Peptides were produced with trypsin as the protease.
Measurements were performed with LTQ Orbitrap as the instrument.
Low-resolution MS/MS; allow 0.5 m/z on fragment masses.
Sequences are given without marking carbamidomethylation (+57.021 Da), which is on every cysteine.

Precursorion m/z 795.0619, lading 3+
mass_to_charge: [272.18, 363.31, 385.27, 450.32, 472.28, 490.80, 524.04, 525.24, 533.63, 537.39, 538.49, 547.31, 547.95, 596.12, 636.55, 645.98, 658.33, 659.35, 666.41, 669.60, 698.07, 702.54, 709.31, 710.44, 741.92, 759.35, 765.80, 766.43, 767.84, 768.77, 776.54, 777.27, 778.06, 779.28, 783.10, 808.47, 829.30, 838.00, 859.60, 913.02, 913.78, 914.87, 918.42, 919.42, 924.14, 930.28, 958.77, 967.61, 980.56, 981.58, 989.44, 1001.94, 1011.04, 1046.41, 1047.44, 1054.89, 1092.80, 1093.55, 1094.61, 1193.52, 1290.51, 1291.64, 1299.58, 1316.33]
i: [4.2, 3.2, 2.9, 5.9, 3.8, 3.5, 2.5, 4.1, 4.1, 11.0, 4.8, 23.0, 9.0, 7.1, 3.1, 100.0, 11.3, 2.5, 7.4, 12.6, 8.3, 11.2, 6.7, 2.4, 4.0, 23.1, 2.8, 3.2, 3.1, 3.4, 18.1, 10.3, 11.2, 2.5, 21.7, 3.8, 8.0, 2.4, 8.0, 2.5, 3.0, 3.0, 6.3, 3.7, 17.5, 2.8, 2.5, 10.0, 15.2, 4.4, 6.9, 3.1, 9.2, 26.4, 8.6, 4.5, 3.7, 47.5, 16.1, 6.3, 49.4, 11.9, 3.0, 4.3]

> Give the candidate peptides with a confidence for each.
GATRPLLVGDLPFGCYESSSTR
Assignment confidence: 99%

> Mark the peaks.
645.98 y11^2
1290.51 y11
1093.55 b11
1046.41 y9
547.31 b11^2
924.14 b17^2
1094.61 b11 isotope
980.56 b10
669.60 b13^2
1291.64 y11 isotope
778.06 b15^2
702.54 y12^2
537.39 y5
967.61 b18^2
1011.04 b19^2
1047.44 y9 isotope
698.07 b14^2
859.60 b16^2
829.30 y7
666.41 y6
989.44 y8
709.31 b7
1193.52 y10
450.32 y4
538.49 y5 isotope
981.58 b10 isotope
808.47 b8
490.80 b10^2
363.31 y3
1001.94 b19-18^2
838.00 y15^2
710.44 b7 isotope

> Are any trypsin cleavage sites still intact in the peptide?
None were missed.

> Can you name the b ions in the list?
b7, b8, b10, b11, b13, b14, b15, b16, b17, b18 and b19.

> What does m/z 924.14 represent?
For m/z 924.14, the assignment is b17^2: the first 17 residues (GATRPLLVGDLPFGCYE), charge 2+.

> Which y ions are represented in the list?
y3, y4, y5, y6, y7, y8, y9, y10, y11, y12 and y15.